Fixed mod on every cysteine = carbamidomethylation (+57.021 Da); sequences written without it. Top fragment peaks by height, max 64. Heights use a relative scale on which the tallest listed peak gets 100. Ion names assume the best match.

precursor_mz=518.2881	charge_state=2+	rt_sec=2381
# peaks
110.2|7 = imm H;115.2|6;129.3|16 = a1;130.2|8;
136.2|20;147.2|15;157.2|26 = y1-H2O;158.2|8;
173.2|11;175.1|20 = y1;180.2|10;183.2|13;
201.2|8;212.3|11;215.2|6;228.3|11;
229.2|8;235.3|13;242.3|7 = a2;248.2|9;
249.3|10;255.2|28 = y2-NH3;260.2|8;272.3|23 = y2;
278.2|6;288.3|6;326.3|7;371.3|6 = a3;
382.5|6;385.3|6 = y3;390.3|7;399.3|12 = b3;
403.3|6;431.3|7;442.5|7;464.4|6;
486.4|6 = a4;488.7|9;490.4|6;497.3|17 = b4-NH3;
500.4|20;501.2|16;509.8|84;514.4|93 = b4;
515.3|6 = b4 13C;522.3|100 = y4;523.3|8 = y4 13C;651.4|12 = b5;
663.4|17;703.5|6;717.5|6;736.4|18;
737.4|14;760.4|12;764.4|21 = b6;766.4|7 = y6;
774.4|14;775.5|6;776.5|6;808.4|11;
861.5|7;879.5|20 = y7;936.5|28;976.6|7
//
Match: RLEDHLPR (confidence 99%)
PTMs: none
Monoisotopic mass: 1034.5621 Da
Bond coverage: 7 of 7
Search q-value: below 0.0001
Observed mass: 1034.562 Da
Residues the ladder does not order: none

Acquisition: Source species: Salmonella phage SPN3US. Sample details: material: cells; medium: M9CA medium with glucose. Proteolysis: trypsin. The data come from Orbitrap Fusion Lumos. Fragment m/z values are accurate only to about 0.5.